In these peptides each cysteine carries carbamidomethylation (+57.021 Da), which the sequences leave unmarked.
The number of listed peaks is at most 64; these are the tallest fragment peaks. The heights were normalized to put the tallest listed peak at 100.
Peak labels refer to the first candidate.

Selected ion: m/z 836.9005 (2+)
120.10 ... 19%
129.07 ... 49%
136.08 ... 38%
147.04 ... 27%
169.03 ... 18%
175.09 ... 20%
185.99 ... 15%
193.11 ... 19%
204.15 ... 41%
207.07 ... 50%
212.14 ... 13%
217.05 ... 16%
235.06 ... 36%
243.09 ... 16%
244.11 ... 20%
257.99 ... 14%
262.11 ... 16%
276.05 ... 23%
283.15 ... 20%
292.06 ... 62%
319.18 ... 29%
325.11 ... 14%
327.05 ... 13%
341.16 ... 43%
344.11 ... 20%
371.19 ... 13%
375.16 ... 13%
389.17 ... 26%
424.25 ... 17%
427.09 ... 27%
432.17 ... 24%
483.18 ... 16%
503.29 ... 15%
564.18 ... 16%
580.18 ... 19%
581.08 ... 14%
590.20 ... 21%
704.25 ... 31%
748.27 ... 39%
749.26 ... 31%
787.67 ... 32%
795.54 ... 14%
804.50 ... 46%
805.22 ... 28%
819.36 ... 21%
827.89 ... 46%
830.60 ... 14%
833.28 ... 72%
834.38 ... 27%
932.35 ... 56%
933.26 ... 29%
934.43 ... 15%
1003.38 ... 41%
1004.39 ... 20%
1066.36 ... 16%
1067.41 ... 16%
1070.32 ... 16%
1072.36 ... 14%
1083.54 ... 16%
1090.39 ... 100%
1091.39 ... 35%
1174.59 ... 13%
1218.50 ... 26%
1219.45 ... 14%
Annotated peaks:
- y1, 175.09
- y2, 262.11
- y3, 375.16
- y4, 503.29
- y5, 590.20
- y6, 704.25
- y7, 833.28
- y8, 932.35
- y9, 1003.38
- y10, 1090.39
- y11, 1218.50
- b2, 235.06
- b3, 292.06
- b2-18, 217.05
- b10-17, 1066.36
- a2, 207.07
- a4, 427.09
- precursor-18^2, 827.89
- Imm-F, 120.10
- Imm-Y, 136.08
- y7+i, 834.38
- y8+i, 933.26
- y9+i, 1004.39
- y10+i, 1091.39
- y11+i, 1219.45
Call: SFGYQSAVENSQLSR
Estimated confidence: 0.99
Alternatives: none close
Mods: none | Formula: C71H109N21O26 | Calculated monoisotopic mass: 1671.7853 Da | Bond coverage: 13 of 14 | Source protein: Protein CREBRF homolog (REPTOR, Q9VC61) | Neutral mass: 1671.786 Da | Residues whose order the peaks leave open: S1-F2

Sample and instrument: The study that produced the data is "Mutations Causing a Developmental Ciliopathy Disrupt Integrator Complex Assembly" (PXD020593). Species in the dataset: Drosophila melanogaster and Homo sapiens. Peptides were generated by digestion with trypsin. Which instrument? Orbitrap Fusion. Fragment masses are of low resolution, good to about 0.5 m/z.